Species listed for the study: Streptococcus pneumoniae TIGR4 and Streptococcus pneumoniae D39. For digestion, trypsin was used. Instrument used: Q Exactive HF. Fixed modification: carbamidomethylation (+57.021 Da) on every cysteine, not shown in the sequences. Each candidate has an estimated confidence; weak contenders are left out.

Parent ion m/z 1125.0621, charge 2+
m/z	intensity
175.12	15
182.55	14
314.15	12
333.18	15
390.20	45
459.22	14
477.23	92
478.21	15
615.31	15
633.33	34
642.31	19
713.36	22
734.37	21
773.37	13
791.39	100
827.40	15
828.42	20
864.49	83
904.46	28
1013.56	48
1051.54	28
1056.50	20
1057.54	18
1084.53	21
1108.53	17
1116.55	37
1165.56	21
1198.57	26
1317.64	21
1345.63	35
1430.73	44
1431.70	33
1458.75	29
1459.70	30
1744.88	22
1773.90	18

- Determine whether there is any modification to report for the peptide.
  Negative.

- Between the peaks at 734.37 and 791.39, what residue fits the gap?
  They sit 57.02 apart, and that matches glycine (G) (residue mass 57.02).

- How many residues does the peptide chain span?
  Residues: 22.

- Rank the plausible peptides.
  RNEELANSGINFIGTGVSGGEK [high, 99%]

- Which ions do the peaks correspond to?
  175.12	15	n/a
182.55	14	n/a
314.15	12	n/a
333.18	15	y3
390.20	45	y4
459.22	14	y5-H2O
477.23	92	y5
478.21	15	n/a
615.31	15	y7-H2O
633.33	34	y7
642.31	19	b5
713.36	22	b6
734.37	21	y8
773.37	13	y9-H2O
791.39	100	y9
827.40	15	b7
828.42	20	b16-H2O++
864.49	83	n/a
904.46	28	y10
1013.56	48	n/a
1051.54	28	y11
1056.50	20	n/a
1057.54	18	n/a
1084.53	21	b10
1108.53	17	n/a
1116.55	37	precursor-NH3++
1165.56	21	n/a
1198.57	26	b11
1317.64	21	n/a
1345.63	35	b12
1430.73	44	a13
1431.70	33	n/a
1458.75	29	b13
1459.70	30	n/a
1744.88	22	n/a
1773.90	18	n/a

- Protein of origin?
  6-phosphogluconate dehydrogenase, decarboxylating (gnd, A0A0H2ZLA5, Streptococcus pneumoniae), residues 111 to 132.